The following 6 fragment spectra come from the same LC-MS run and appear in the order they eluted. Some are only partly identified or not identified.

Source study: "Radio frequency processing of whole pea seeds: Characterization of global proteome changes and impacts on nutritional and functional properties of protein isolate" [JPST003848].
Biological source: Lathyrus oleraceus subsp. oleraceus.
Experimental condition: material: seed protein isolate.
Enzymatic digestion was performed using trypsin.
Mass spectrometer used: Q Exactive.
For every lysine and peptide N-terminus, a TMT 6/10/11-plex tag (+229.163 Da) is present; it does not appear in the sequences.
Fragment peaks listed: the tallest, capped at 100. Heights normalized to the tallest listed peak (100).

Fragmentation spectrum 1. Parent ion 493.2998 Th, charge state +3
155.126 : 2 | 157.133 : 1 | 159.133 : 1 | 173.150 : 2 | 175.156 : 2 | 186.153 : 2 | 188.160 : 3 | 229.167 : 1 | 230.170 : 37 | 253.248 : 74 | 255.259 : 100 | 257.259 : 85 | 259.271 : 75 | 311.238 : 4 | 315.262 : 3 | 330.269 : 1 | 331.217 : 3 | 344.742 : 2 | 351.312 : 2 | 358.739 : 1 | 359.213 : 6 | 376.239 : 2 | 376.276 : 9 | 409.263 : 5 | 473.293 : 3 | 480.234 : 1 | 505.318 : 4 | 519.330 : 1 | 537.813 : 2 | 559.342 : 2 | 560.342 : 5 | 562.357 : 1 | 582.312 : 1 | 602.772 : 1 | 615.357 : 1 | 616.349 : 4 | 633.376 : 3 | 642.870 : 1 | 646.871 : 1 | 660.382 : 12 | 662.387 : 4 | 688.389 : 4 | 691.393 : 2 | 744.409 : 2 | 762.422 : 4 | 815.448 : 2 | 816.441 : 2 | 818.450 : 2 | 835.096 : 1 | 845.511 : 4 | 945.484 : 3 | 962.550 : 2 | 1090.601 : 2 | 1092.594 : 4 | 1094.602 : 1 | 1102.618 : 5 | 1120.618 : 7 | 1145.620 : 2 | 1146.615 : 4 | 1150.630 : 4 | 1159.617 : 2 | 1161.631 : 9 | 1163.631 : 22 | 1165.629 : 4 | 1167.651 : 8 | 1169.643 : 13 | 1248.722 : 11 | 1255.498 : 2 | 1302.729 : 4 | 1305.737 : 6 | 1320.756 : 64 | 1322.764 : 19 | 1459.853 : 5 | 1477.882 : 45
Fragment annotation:
376.276	y1 +K
633.376	y4 +EGA
762.422	y5 +E
560.342	y6 2+ +K
359.213	b1 +E
358.739	b2 2+ +K
845.511	b3 +E
1102.618	b6 +EGA
616.349	y4-NH3
744.409	y5-H2O
331.217	a1
1477.882	parent
230.170	cleaved tag
Suggested sequence: EKEEGAK - very low / EKEDAAK - very low
Different peptides fit this precursor.

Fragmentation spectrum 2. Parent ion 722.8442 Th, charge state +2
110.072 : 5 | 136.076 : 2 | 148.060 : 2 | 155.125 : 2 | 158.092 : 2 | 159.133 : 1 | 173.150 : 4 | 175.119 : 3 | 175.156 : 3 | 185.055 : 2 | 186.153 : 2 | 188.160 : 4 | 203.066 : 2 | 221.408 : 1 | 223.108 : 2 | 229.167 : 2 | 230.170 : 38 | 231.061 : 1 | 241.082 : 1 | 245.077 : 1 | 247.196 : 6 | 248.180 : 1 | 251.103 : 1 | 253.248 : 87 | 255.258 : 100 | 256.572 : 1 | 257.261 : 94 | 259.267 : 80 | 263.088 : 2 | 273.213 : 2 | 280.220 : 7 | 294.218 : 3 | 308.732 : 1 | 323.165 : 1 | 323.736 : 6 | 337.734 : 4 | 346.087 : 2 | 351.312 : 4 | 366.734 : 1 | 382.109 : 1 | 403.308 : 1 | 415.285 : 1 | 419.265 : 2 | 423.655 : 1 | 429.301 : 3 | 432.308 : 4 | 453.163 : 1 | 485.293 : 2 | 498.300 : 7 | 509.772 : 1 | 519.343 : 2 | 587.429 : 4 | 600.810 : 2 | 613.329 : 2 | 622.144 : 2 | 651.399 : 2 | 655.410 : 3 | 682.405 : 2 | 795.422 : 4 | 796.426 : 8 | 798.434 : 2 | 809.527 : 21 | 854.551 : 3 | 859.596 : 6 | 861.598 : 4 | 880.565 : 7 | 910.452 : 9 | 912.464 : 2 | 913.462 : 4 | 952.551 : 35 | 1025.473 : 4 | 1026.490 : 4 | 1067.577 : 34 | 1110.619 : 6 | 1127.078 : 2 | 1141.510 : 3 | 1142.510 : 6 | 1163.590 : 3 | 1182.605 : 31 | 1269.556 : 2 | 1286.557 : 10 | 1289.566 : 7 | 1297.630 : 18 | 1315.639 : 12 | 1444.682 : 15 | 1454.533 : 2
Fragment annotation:
148.060	y1 +E
263.088	y2 +D
587.429	b1 +K
952.551	b4 +SYD
1067.577	b5 +D
1182.605	b6 +D
1297.630	b7 +D
245.077	y2-H2O
809.527	a3
1444.682	parent
136.076	immonium Y
230.170	cleaved tag
Suggested sequence: KSYDDDDE - medium

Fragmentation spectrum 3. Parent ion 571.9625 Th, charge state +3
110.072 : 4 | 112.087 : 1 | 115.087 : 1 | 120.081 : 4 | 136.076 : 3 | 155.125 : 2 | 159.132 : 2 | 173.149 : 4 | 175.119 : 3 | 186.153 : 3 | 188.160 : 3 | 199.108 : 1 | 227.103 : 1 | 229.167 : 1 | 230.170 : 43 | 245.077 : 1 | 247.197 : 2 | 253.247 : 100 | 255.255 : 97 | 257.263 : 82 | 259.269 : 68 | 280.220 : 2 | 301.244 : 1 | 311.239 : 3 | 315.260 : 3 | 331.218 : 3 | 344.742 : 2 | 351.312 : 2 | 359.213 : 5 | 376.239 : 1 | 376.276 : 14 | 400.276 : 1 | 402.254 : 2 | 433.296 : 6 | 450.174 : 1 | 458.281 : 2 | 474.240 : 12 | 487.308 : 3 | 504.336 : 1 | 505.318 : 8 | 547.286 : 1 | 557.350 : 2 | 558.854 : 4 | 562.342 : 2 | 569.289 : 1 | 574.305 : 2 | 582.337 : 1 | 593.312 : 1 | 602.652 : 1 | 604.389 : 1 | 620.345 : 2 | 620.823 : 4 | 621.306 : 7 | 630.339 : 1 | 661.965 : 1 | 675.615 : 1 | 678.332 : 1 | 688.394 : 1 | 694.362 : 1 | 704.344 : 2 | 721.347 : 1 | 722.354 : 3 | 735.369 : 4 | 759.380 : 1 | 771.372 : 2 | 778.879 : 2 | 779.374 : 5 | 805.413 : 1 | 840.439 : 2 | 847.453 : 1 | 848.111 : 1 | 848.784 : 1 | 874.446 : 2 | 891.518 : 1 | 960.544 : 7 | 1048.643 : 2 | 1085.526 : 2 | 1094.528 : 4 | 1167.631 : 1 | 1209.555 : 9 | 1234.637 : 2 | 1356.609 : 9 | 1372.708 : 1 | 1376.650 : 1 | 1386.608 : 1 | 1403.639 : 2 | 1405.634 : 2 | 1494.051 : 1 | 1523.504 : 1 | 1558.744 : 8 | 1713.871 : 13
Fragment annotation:
376.276	y1 +K
505.318	y2 +E
620.345	y3 +D
735.369	y4 +D
547.286	y7 2+ +TTR
620.823	y8 2+ +F
678.332	y9 2+ +D
359.213	b1 +E
474.240	b2 +D
621.306	b3 +F
722.354	b4 +T
1094.528	b7 +TRD
1209.555	b8 +D
487.308	y2-H2O
874.446	y5-NH3
704.344	b4-H2O
331.218	a1
593.312	a3
694.362	a4
1713.871	parent
112.087	immonium R-NH3
120.081	immonium F
230.170	cleaved tag
Suggested sequence: EDFTTRDDEK - fairly high
Stretches of unproven order: T5-R6

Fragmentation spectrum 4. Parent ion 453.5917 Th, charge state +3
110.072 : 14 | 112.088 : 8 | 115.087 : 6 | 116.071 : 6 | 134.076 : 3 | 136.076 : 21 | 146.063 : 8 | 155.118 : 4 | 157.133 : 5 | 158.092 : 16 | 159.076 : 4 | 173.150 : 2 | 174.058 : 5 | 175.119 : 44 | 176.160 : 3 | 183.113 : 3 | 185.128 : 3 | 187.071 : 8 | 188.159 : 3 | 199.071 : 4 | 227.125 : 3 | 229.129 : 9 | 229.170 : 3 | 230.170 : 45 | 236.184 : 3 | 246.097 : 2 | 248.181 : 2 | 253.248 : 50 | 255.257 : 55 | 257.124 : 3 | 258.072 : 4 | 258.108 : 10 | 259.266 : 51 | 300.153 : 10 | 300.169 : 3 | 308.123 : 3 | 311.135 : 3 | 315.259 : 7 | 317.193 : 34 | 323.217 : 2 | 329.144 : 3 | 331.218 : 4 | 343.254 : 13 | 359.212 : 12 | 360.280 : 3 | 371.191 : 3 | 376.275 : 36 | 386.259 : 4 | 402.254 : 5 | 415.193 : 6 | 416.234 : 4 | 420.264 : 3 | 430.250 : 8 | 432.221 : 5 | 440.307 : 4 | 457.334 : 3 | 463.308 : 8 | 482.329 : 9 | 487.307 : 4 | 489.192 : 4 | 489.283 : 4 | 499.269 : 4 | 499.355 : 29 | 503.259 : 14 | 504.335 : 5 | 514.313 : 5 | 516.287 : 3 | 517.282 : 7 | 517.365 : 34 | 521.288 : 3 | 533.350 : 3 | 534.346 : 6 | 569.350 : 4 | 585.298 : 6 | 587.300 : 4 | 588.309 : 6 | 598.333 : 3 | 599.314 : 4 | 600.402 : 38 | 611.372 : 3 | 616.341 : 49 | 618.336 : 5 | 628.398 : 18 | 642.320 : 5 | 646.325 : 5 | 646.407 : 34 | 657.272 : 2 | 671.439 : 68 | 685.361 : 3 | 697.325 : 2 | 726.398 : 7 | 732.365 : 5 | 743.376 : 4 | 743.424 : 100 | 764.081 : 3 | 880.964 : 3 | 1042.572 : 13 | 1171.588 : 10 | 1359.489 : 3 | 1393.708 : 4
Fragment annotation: none
Suggested sequence: unidentified

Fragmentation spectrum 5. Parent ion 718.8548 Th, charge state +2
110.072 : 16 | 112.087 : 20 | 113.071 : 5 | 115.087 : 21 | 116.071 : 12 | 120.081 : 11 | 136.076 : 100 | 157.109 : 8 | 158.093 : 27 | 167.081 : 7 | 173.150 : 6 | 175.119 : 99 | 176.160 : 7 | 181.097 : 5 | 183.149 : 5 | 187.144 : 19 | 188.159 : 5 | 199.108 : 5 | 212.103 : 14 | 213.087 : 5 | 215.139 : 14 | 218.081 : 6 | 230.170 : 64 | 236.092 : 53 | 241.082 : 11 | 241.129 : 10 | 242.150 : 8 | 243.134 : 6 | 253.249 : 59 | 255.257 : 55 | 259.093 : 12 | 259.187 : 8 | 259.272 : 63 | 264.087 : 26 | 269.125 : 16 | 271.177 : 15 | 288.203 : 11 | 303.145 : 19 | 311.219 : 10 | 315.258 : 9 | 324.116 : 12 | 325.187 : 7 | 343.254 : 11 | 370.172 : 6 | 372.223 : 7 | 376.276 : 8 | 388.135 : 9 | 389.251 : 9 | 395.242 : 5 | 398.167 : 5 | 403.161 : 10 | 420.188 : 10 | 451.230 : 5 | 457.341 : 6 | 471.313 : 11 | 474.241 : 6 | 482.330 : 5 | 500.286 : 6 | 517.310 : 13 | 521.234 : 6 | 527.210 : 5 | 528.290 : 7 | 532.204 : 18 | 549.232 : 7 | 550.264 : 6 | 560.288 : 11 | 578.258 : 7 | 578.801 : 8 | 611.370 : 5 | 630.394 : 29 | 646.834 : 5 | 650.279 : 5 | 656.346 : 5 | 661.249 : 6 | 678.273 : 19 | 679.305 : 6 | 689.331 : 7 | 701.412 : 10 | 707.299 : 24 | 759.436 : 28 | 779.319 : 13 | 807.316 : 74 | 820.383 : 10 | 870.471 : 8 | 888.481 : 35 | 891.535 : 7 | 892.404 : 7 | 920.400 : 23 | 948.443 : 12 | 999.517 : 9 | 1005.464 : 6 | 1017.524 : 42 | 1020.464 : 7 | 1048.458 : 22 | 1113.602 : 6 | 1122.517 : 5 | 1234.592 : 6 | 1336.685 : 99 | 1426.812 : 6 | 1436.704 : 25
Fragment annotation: none
Suggested sequence: unidentified

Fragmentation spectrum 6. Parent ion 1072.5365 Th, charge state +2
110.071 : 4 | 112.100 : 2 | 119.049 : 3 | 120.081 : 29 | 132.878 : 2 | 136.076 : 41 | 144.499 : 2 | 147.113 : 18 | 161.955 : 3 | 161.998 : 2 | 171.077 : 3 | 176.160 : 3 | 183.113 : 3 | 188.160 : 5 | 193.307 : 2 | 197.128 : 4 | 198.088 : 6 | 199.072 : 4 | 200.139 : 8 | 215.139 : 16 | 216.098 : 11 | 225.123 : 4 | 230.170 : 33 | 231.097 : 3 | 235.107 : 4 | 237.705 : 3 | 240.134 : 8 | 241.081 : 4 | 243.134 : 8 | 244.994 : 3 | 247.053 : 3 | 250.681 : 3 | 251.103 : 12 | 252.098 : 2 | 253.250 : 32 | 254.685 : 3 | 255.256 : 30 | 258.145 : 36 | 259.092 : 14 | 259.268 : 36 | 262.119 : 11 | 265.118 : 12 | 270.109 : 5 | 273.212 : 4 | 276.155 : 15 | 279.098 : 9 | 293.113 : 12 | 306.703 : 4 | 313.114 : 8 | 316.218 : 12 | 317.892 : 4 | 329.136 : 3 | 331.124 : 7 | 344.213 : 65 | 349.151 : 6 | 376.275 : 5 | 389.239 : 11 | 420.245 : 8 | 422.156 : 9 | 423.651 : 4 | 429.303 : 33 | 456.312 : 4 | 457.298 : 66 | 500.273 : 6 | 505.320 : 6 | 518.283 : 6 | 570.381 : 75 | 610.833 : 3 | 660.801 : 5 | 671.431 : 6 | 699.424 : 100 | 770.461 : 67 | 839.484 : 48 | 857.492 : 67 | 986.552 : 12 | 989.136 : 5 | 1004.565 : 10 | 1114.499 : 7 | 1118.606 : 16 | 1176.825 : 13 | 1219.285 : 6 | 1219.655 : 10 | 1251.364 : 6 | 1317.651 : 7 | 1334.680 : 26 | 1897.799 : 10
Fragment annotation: none
Suggested sequence: not identified